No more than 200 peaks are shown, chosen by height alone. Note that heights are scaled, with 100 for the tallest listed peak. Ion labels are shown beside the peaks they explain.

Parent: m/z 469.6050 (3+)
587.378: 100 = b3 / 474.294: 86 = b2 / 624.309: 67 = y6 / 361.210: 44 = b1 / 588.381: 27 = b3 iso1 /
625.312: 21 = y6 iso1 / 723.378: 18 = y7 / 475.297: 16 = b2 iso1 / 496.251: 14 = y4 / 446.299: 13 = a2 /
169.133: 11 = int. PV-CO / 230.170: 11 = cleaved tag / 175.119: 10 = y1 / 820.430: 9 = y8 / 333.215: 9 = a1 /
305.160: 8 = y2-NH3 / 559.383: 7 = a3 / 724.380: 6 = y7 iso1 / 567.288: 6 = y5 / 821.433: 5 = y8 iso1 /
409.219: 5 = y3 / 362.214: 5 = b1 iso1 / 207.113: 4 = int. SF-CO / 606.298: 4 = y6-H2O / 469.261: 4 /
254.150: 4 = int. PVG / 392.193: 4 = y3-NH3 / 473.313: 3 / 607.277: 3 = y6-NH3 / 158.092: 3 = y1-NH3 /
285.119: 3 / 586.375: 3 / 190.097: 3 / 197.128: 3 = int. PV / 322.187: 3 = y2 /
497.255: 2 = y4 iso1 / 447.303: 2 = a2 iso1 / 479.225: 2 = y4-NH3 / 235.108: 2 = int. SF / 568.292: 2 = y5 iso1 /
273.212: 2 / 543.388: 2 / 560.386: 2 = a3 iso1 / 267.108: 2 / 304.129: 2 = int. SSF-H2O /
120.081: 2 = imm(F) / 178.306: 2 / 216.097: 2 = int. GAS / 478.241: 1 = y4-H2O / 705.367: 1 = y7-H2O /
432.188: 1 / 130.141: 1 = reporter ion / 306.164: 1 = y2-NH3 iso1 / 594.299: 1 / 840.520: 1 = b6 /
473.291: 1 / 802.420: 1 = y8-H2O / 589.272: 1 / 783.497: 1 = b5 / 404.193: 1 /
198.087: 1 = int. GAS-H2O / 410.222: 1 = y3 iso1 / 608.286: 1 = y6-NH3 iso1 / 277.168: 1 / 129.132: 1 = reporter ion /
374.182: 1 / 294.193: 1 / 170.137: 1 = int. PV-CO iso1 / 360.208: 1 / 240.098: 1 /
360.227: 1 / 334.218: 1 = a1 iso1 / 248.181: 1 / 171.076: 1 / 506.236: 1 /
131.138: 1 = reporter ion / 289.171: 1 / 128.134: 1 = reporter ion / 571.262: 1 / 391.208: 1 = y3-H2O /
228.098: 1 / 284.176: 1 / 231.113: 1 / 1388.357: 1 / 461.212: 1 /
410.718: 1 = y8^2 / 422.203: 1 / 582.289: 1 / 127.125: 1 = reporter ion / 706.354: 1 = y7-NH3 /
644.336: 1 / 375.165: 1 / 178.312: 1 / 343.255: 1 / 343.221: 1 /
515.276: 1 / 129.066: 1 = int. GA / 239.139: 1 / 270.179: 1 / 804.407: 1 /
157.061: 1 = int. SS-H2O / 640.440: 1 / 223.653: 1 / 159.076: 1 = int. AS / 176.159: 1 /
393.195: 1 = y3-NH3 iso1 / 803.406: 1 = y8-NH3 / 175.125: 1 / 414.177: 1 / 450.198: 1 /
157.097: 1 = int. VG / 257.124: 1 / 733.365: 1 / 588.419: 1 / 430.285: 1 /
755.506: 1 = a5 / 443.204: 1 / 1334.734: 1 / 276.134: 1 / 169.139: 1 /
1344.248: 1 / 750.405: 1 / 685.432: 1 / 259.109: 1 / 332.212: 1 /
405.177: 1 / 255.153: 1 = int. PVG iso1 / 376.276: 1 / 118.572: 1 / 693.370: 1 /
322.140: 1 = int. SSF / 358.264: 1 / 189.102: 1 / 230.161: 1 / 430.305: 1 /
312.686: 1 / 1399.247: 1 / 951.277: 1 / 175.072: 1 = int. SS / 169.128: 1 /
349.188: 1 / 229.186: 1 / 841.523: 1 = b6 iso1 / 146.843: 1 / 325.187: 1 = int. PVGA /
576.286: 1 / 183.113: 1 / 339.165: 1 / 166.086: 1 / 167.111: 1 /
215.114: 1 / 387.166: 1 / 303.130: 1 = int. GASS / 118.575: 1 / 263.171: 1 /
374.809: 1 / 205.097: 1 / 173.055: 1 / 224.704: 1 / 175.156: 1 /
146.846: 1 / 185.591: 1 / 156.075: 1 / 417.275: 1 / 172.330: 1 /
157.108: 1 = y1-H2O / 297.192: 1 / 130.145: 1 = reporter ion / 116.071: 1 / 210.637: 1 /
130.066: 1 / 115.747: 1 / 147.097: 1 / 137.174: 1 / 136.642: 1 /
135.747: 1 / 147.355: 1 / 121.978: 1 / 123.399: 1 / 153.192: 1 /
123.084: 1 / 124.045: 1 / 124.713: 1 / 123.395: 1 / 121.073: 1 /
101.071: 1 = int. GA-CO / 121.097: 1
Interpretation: (tmt)-MILPVGASSFR (near certain, 99%)
Modifications: a TMT 6/10/11-plex tag on the N-terminus
Chemical formula: C61[13C]4H108N15[15N]O16S
Intensity explained: 88%
Cleavages seen: 10 of 10
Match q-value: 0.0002

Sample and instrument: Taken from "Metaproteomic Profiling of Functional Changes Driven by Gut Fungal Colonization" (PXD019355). The sample originates from Mus musculus. Sample details: material: jejunal tissue. Proteins were digested with trypsin. MS instrument: Orbitrap Fusion Lumos | fragmentation: HCD.